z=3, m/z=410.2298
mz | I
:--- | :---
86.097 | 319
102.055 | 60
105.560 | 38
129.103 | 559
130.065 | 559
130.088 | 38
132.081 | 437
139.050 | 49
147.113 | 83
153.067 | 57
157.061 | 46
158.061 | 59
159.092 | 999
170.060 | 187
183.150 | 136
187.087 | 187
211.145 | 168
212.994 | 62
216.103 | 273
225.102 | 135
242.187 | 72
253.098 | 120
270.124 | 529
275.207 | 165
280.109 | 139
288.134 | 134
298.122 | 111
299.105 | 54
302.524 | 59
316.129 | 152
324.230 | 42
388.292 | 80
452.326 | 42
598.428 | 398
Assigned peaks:
y1 +K 147.113
y2 +K 275.207
y3 +L 388.292
y5 +PL 598.428
b2 +EW 316.129
y1-H2O 129.103
y1-NH3 130.088
b2-H2O 298.122
a1 102.055
a2 288.134
int PLL 324.230
int PLLK 452.326
imm(L/I) 86.097
imm(W) 159.092
Assignment: EWWEPLLKK [probable]
Mods: none | Precursor error: +1.9 ppm | Intensity explained: 49% | Bond coverage: 5 of 8 | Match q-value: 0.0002 | Neutral mass: 1227.668 Da

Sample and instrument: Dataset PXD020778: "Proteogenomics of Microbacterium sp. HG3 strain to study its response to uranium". The origin of the sample is Microbacterium sp. Conditions of this sample: strain: HG3. Digestion protease: trypsin. Spectra from Q Exactive HF.